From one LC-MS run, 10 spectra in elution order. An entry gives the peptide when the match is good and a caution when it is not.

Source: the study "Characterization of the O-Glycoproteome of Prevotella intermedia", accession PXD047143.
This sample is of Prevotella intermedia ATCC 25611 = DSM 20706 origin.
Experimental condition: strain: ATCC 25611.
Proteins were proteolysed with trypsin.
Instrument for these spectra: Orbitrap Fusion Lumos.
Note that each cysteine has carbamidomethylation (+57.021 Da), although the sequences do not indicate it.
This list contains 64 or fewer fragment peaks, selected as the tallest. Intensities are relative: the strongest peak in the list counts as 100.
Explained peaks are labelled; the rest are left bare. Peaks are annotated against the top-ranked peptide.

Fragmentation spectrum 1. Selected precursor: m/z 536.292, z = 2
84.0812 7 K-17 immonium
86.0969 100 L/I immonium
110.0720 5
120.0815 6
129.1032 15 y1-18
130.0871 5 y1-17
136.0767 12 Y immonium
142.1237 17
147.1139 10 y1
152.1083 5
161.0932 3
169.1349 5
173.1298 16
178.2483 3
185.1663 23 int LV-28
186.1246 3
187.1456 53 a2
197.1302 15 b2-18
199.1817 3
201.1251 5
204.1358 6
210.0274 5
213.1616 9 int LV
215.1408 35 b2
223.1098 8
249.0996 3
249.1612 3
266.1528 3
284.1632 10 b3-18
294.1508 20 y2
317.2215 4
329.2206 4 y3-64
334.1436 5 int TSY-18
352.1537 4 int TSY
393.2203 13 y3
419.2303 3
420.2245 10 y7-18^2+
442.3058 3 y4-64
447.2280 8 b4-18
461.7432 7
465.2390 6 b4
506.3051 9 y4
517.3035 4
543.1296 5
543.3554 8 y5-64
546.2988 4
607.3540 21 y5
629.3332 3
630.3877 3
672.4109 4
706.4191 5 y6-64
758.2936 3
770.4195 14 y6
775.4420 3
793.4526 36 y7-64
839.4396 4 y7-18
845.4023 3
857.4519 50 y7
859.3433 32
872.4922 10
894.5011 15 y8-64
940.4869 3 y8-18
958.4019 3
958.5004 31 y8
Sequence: ITSYTLVM[Oxidation]K
Estimated confidence: confident, 99%
Competing matches: n/a
Mods: oxidation on M8; Monoisotopic mass: 1070.5682 Da; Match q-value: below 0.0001

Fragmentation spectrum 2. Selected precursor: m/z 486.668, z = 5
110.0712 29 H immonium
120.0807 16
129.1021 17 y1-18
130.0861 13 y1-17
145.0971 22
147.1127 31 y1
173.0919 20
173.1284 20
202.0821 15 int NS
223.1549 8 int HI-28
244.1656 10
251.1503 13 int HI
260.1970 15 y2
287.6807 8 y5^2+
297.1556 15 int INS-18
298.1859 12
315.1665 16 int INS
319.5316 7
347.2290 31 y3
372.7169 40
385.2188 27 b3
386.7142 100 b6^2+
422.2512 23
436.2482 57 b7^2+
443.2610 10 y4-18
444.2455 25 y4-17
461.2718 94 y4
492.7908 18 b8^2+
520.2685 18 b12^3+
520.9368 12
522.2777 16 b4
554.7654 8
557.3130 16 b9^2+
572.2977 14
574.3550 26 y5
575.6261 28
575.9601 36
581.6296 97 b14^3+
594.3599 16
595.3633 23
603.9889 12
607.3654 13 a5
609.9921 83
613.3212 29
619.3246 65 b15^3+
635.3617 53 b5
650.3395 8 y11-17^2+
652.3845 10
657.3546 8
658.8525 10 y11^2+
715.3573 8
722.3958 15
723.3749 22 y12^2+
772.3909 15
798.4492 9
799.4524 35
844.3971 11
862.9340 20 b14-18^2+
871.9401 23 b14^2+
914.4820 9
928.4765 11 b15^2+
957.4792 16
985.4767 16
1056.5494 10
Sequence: RLDHIHVLECERPSLINSIK
Estimated confidence: confident, 99%
Competing matches: n/a
Mods: only the fixed ones; Monoisotopic mass: 2428.3009 Da; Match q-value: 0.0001

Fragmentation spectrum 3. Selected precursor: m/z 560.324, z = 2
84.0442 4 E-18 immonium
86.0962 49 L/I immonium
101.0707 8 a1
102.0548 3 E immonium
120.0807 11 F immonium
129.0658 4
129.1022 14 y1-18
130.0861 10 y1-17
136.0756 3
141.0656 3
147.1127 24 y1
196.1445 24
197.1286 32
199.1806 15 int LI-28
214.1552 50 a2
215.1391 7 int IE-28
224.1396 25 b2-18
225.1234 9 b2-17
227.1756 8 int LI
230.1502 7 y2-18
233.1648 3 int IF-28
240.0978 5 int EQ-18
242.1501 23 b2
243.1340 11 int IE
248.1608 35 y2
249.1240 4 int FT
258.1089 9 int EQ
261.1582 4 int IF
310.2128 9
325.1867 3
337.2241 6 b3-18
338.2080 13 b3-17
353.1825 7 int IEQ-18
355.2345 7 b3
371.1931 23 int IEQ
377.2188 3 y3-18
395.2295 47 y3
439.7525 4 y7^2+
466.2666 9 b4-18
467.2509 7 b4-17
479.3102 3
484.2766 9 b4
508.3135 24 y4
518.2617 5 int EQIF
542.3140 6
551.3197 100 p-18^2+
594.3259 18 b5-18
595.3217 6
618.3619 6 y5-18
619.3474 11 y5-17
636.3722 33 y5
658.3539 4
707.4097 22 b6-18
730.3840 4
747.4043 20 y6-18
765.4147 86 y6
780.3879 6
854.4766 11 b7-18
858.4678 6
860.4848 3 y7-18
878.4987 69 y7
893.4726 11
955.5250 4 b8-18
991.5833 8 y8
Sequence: QLIEQIFTK
Estimated confidence: confident, 99%
Competing matches: n/a
Mods: none; Monoisotopic mass: 1118.6336 Da; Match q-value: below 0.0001; Protein: Orotidine 5'-phosphate decarboxylase (pyrF, A0A2A6EHV6)

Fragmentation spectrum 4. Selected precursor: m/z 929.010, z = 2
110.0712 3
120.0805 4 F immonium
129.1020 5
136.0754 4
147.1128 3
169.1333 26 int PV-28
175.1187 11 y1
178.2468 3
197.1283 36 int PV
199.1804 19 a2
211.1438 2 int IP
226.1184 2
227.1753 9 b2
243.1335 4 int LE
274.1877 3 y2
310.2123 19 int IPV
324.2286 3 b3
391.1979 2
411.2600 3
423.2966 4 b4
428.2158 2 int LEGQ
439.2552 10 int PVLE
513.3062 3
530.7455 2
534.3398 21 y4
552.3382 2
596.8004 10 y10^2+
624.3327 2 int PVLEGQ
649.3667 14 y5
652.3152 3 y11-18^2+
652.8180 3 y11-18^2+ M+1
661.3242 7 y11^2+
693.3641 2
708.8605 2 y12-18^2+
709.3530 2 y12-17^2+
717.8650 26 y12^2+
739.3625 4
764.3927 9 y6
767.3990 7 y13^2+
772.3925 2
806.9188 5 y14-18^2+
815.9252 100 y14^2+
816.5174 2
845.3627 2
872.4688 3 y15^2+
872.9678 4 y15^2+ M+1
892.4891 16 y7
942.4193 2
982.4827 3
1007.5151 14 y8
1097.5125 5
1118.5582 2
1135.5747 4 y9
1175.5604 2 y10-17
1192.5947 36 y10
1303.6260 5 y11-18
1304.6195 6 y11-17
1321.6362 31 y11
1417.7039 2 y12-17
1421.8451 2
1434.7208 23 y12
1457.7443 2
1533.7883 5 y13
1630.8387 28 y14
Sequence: IIPVLEGQDKDDFIVR
Estimated confidence: confident, 99%
Competing matches: n/a
Mods: none; Monoisotopic mass: 1856.0044 Da; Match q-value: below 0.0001; Protein: T9SS C-terminal target domain-containing protein (PI172_0392, A0AAD1F6E1)

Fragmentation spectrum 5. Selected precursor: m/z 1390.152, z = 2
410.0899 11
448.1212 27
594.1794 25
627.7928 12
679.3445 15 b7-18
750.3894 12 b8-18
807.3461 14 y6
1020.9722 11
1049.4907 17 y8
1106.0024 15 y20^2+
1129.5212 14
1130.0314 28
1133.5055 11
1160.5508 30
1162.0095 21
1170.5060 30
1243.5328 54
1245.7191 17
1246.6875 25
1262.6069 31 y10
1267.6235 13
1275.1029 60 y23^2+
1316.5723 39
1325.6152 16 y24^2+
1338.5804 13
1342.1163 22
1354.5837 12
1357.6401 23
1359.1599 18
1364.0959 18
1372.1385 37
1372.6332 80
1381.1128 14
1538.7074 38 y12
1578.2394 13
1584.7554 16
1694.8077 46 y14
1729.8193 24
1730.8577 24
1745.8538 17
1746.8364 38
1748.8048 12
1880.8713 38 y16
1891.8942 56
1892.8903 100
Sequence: ETPLQGAAMGEGVFENVNKEECELK
Estimated confidence: probable, 90%
Competing matches: n/a
Mods: only the fixed ones; Monoisotopic mass: 2778.2840 Da; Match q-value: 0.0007

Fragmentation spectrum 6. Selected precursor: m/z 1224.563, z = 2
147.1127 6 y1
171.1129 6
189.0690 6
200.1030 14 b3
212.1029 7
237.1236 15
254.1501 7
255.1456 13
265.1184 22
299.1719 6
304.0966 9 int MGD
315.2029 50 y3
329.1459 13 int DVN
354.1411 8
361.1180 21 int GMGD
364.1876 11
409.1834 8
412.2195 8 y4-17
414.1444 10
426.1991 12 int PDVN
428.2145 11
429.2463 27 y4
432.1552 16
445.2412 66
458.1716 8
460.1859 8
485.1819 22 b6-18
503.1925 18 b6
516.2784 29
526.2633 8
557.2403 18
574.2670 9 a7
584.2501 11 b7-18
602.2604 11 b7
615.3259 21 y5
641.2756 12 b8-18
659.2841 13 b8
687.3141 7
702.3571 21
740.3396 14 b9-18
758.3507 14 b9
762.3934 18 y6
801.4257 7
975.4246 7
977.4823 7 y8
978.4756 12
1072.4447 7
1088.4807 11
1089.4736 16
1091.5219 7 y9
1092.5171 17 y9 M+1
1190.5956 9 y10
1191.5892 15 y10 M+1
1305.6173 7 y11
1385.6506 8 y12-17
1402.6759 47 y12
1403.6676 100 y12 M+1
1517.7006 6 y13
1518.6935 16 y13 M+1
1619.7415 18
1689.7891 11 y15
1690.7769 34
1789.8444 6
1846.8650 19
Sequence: AAGMGDVGVATDPDVNSQFWNPAK isolated at M+1
Estimated confidence: probable, 90%
Competing matches: n/a
Mods: none; Monoisotopic mass: 2446.1223 Da

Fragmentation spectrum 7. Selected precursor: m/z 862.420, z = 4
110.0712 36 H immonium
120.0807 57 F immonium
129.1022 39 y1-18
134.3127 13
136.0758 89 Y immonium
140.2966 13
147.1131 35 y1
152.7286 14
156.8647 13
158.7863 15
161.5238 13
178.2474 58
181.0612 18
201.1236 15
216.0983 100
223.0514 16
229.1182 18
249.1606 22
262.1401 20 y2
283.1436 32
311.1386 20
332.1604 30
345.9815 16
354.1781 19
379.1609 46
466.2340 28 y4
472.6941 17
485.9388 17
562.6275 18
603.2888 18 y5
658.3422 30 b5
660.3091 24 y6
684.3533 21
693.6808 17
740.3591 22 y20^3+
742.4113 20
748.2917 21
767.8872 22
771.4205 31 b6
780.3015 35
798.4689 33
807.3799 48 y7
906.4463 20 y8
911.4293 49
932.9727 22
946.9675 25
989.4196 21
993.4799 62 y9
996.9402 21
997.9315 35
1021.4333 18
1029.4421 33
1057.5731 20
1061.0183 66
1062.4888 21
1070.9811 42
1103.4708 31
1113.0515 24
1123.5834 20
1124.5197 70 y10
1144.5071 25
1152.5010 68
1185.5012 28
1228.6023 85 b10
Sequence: MLYHLINDIDPHAFVTQSQVMSVFGHGFDK
Estimated confidence: probable, 90%
Competing matches: n/a
Mods: none; Monoisotopic mass: 3445.6588 Da; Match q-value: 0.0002

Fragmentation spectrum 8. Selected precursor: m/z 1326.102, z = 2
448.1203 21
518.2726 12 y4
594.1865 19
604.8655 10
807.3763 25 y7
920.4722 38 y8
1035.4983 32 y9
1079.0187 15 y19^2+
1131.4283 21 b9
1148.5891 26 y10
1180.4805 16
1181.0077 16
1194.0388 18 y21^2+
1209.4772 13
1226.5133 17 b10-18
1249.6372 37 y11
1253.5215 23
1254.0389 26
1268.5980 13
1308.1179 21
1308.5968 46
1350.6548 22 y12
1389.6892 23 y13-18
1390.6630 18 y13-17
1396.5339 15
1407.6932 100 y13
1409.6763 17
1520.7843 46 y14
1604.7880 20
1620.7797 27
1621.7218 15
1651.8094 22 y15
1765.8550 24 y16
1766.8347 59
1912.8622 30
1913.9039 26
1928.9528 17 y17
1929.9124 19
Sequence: TYDDLDYNMLGTTLDISAMSFHK
Estimated confidence: confident, 99%
Competing matches: n/a
Mods: none; Monoisotopic mass: 2650.1931 Da; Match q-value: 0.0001

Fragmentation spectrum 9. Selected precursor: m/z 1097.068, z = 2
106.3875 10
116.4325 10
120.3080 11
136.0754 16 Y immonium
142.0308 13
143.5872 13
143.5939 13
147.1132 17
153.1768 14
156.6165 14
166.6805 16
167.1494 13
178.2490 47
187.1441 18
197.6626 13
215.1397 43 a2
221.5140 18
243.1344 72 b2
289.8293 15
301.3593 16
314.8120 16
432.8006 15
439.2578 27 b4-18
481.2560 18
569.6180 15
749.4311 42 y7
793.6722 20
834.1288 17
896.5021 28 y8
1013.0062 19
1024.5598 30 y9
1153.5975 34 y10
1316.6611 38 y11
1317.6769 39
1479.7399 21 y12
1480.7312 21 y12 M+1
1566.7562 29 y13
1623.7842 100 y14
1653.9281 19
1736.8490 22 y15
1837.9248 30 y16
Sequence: LEITLGSYYEQFGSGFILR
Estimated confidence: confident, 99%
Competing matches: n/a
Mods: none; Monoisotopic mass: 2192.1154 Da; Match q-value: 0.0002

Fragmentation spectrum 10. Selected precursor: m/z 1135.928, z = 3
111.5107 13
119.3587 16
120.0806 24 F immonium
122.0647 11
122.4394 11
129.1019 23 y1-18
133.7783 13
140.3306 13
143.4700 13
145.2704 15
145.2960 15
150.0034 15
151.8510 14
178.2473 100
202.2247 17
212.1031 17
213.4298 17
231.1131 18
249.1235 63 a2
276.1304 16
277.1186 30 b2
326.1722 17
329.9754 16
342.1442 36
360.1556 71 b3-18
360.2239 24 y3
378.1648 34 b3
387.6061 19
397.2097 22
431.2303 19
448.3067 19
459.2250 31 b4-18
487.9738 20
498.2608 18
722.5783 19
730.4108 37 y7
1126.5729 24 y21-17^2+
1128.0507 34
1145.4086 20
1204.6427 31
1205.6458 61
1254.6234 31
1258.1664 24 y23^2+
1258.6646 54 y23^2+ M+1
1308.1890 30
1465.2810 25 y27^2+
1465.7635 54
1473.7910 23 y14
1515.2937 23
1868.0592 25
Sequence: EFTVSDLVFVTFAQGKYNLTSEAKAALDNVK
Estimated confidence: possible, 60%
Competing matches: n/a